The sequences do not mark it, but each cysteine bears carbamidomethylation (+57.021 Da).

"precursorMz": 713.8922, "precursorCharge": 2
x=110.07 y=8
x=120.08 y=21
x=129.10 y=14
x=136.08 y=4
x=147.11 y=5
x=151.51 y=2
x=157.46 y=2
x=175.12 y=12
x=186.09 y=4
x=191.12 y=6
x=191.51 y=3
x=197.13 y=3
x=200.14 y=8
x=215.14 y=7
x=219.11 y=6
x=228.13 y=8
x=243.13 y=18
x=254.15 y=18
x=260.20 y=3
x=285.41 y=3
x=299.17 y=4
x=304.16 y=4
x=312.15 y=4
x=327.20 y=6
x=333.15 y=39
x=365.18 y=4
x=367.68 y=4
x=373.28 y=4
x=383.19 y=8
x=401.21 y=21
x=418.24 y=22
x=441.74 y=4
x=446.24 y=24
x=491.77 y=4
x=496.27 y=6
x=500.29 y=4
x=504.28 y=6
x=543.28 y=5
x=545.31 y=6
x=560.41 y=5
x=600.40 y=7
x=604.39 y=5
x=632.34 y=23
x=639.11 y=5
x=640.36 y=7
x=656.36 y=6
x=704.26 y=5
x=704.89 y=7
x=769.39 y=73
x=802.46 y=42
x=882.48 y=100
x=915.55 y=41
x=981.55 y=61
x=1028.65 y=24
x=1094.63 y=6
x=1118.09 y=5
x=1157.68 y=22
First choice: FANLVLHQTVER - almost certain
Mods: none | Formula: C64H103N19O18 | Calculated monoisotopic mass: 1425.7728 Da | Backbone bonds with an ion: 10 of 11 | Protein match: U6 snRNA-associated Sm-like protein LSm1 (LSM1, O15116) | Location: 38-49 | Protein's organism: Homo sapiens | Residues the ladder does not order: T9-V10
Assignments: 882.48 -> y7; 769.39 -> y6; 981.55 -> y8; 333.15 -> b3; 446.24 -> b4; 632.34 -> y5; 418.24 -> a4; 120.08 -> immonium F; 175.12 -> y1; 228.13 -> internal NL; 110.07 -> immonium H; 200.14 -> internal NL-CO; 704.89 -> precursor-H2O 2+; 640.36 -> y11 2+; 504.28 -> y4; 191.12 -> a2; 1094.63 -> y9; 327.20 -> internal NLV; 219.11 -> b2; 545.31 -> b5; 441.74 -> y7 2+; 299.17 -> internal ANL; 186.09 -> internal AN; 304.16 -> y2

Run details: Sample: Homo sapiens. Fragmentation method: HCD.